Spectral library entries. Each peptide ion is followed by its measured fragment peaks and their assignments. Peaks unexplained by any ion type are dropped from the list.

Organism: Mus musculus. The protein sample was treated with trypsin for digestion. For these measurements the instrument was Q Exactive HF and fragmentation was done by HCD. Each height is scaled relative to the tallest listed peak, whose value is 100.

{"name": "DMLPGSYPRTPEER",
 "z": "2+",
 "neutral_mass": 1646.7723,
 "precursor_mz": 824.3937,
 "ions": [[175.119, 42, "y_1"], [219.079, 8, "a_2"], [247.075, 28, "b_2"], [304.161, 59, "y_2"], [442.734, 4, "y_7(2+)"], [530.258, 6, "y_4"], [636.306, 25, "y_11-NH3(2+)"], [644.818, 23, "y_11(2+)"], [701.359, 6, "y_12(2+)"], [766.881, 100, "y_13(2+)"], [815.389, 23, "precursor-H2O(2+)"], [815.888, 34, "precursor-NH3(2+)"], [867.425, 8, "y_7-NH3"], [1271.603, 20, "y_11-NH3"], [1288.632, 6, "y_11"], [1344.631, 33, "b_12"], [1473.669, 12, "b_13"]]}
Confidence in the match: secure

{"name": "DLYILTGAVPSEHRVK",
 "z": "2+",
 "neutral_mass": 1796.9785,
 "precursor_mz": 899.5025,
 "ions": [[110.072, 7, "Imm-H"], [129.102, 6, "y_1-H2O"], [130.087, 2, "y_1-NH3"], [136.076, 50, "Imm-Y"], [147.113, 8, "y_1"], [201.123, 8, "a_2"], [215.138, 2, "int LT"], [229.118, 28, "b_2"], [249.160, 7, "int LY-CO"], [277.154, 9, "int LY"], [390.239, 2, "int LYI"], [392.182, 84, "b_3"], [477.271, 6, "a_4"], [505.266, 38, "b_4"], [539.343, 14, "y_4"], [590.822, 5, "y_11(2+)"], [618.352, 10, "b_5"], [647.371, 10, "y_12(2+)"], [703.905, 7, "y_13(2+)"], [719.394, 6, "b_6"], [755.412, 5, "y_6"], [758.407, 6, "b_7-H2O"], [776.412, 2, "b_7"], [785.444, 4, "y_14(2+)"], [785.939, 6, "y_14(2+) iso1"], [847.459, 14, "b_8"], [852.470, 100, "y_7"], [946.525, 2, "b_9"], [951.536, 26, "y_8"], [1022.576, 14, "y_9"], [1079.598, 59, "y_10"], [1180.645, 69, "y_11"], [1293.730, 47, "y_12"], [1406.806, 11, "y_13"]]}
Confidence in the match: secure

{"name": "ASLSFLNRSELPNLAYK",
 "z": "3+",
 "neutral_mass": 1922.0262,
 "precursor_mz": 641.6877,
 "ions": [[102.055, 6, "Imm-E"], [120.081, 24, "Imm-F"], [129.103, 30, "y_1-H2O"], [130.087, 20, "y_1-NH3"], [131.081, 22, "a_2"], [136.076, 33, "Imm-Y"], [147.113, 36, "y_1"], [159.077, 26, "b_2"], [173.129, 23, "int SL-CO"], [201.124, 25, "int SL"], [212.103, 12, "int PN"], [235.109, 6, "int SF"], [254.150, 23, "b_3-H2O"], [310.176, 37, "y_2"], [325.188, 8, "int LPN"], [353.201, 8, "y_6(2+)"], [381.212, 16, "y_3"], [652.851, 14, "y_11(2+)"], [705.394, 35, "y_6"], [709.396, 24, "y_12(2+)"], [782.929, 41, "y_13(2+)"], [817.441, 7, "y_14-H2O(2+)"], [818.466, 11, "y_7"], [826.445, 100, "y_14(2+)"], [872.475, 6, "b_8-NH3"], [882.989, 25, "y_15(2+)"], [926.508, 12, "y_16(2+)"], [1105.562, 8, "b_10"]]}
Confidence in the match: probable

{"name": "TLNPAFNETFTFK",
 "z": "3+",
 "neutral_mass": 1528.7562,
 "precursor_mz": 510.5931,
 "ions": [[102.055, 16, "Imm-E"], [120.081, 100, "Imm-F"], [129.103, 18, "y_1-H2O"], [130.087, 14, "y_1-NH3"], [141.102, 7, "int PA-CO"], [147.113, 27, "y_1"], [169.097, 11, "int PA"], [187.144, 61, "a_2"], [212.103, 15, "int NP"], [215.139, 24, "b_2"], [221.128, 8, "int TF-CO"], [228.135, 5, "int LN"], [244.093, 4, "int NE"], [249.123, 7, "int TF"], [262.119, 4, "int FN"], [283.141, 9, "int NPA"], [294.181, 19, "y_2"], [316.166, 3, "int PAF"], [329.183, 18, "b_3"], [395.229, 14, "y_3"], [409.209, 4, "b_4-NH3"], [426.236, 8, "b_4"], [430.207, 5, "int NPAF"], [480.244, 4, "b_5-NH3"], [497.274, 11, "b_5"], [542.299, 17, "y_4"], [627.318, 4, "b_6-NH3"], [643.348, 18, "y_5"], [754.377, 2, "y_6-H2O"], [772.388, 11, "y_6"], [886.429, 10, "y_7"], [1016.475, 7, "y_8-NH3"], [1033.502, 7, "y_8"]]}
Confidence in the match: secure